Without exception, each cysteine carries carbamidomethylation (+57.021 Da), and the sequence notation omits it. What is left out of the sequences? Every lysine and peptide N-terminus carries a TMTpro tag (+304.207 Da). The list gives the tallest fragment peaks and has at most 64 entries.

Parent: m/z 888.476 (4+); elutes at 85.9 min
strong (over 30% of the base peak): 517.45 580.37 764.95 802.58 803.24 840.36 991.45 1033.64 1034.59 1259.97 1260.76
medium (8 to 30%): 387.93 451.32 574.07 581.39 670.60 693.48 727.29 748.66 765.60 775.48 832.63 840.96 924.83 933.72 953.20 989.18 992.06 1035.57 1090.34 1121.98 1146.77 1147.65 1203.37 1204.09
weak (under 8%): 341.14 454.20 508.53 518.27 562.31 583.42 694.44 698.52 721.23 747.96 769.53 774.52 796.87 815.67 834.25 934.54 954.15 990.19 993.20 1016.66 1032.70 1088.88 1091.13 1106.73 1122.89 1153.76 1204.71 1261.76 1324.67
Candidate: ADLESESFRPNLSDPSELLLPDQIEK
Assignment confidence: high
Mods: only the fixed ones
Molecular formula: C144[13C]14H254N34[15N]4O53
Intensity explained: 47%
Cleavages seen: 9 of 25
Protein match: Oxidation resistance protein 1 (OXR1, Q8N573)
Species: Homo sapiens
Measured neutral mass: 3549.875 Da
Peak identities: b20^2 or y8 = 1259.97, b5-H2O = 802.58, y6 = 1033.64, y6 iso1 = 1034.59, y6^2 = 517.45, y2 = 580.37, b19^2 = 1203.37, b14^2 = 933.72, y7 or b18^2 = 1146.77, b9^2 = 670.60, b17^2 = 1090.34, y7^2 = 574.07, b12^2 = 832.63, y3 = 693.48, y1 = 451.32, y2 iso1 = 581.39, y2-H2O = 562.31, y17^2 = 1106.73, y3 iso1 = 694.44

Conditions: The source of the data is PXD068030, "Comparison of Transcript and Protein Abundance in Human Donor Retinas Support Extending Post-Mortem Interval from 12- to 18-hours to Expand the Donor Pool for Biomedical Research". The biological material was derived from Homo sapiens. Recorded for this sample: material: retina (macular punch inferior to fovea); mixed in multiplex: post-mortem interval 12 h and 18 h, 7 donors; fraction: high pH fraction 23% acetonitrile. Digestion of the proteins employed trypsin. The mass spectrometer used was Orbitrap Eclipse, with CID as the fragmentation method. Fragment m/z values are accurate only to about 0.5.